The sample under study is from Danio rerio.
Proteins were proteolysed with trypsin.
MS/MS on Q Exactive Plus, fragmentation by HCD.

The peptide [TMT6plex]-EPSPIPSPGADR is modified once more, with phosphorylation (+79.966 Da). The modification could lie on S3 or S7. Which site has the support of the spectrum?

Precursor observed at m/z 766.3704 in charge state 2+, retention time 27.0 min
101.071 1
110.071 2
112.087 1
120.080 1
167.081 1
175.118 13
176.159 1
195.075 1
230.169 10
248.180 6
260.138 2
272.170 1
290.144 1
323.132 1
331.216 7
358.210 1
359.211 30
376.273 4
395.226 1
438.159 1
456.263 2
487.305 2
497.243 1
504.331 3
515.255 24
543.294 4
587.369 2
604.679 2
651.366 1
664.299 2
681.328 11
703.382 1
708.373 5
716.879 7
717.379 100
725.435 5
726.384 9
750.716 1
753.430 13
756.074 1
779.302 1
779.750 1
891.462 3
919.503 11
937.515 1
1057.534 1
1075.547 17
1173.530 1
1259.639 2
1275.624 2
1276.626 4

The assignment to S7 agrees with b3 at 543.294, b5 at 753.430 and y7 at 779.302, while the assignment to S3 does not. With the modification at S7, the peptide reads [TMT6plex]-EPSPIPS[Phospho]PGADR.

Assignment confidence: 0.99
Annotation:
- 112.087: immonium R-17
- 175.118: y1
- 230.169: whole tag
- 290.144: y2
- 331.216: a1
- 359.211: b1
- 395.226: int PSPI
- 456.263: b2
- 497.243: y5-18
- 515.255: y5
- 543.294: b3
- 681.328: y7-98
- 717.379: precursor-98(2+)
- 725.435: a5
- 753.430: b5
- 779.302: y7
- 891.462: y9-98
- 919.503: b7-98
- 1075.547: y11-98
- 1173.530: y11
- 1259.639: b11-98